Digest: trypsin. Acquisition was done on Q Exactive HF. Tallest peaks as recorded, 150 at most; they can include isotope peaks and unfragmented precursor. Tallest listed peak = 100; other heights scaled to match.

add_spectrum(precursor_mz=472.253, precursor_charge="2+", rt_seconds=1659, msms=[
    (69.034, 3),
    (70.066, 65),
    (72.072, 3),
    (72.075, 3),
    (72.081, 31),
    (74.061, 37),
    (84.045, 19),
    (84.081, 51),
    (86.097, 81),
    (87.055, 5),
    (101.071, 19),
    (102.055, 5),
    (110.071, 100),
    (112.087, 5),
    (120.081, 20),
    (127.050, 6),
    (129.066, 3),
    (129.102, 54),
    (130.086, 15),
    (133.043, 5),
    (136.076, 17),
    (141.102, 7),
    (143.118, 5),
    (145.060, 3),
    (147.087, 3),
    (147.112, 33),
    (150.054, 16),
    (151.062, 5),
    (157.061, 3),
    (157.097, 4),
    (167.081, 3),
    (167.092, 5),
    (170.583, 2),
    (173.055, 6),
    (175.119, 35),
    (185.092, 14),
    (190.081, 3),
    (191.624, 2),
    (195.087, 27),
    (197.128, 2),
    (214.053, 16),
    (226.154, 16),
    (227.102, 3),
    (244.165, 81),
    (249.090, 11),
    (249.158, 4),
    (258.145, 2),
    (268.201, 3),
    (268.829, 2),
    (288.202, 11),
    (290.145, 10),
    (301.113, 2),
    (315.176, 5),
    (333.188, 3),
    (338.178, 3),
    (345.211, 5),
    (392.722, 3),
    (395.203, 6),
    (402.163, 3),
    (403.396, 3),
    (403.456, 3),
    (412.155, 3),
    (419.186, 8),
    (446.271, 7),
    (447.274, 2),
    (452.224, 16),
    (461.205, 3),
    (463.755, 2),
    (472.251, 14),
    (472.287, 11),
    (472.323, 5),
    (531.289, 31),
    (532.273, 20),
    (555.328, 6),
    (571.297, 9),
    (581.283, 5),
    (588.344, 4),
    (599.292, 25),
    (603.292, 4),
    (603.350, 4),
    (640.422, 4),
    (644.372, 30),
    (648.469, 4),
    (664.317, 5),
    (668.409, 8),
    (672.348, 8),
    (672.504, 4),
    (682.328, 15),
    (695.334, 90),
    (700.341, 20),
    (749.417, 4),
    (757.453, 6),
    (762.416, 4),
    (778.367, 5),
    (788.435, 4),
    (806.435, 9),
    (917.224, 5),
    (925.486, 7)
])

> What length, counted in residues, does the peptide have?
A total of 9 residues.

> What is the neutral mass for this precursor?
The m/z less the proton mass (1.00728), all multiplied by 2, is 942.491 Da.

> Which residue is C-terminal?
K (lysine).

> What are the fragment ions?
147.11 (y1 +K), 244.17 (y2 +P), 345.21 (y3 +T), 749.42 (y7), 806.44 (y8 +G), 195.09 (b2 +HG), 395.20 (b4 +SL), 452.22 (b5 +G), 599.29 (b6 +F), 700.34 (b7 +T), 129.10 (y1-H2O), 130.09 (y1-NH3), 226.15 (y2-H2O), 531.29 (y5-H2O), 532.27 (y5-NH3), 644.37 (y6-H2O), 788.44 (y8-H2O), 581.28 (b6-H2O), 682.33 (b7-H2O), 167.09 (a2), 571.30 (a6), 672.35 (a7), 472.25 (parent 2+), 127.05 (internal GS-H2O), 145.06 (internal GS), 258.15 (internal GSL), 70.07 (imm(P)), 74.06 (imm(T)), 84.08 (imm(K-NH3)), 86.10 (imm(L/I)), 110.07 (imm(H)), 120.08 (imm(F))

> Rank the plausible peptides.
HGSLGFTPK, almost certain, 99%

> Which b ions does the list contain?
b2, b4, b5, b6 and b7.

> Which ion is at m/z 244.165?
m/z 244.165 is y2: the last 2 residues (PK), charge 1+.

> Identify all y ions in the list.
y1, y2, y3, y7 and y8.

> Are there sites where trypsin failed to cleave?
Count: 0.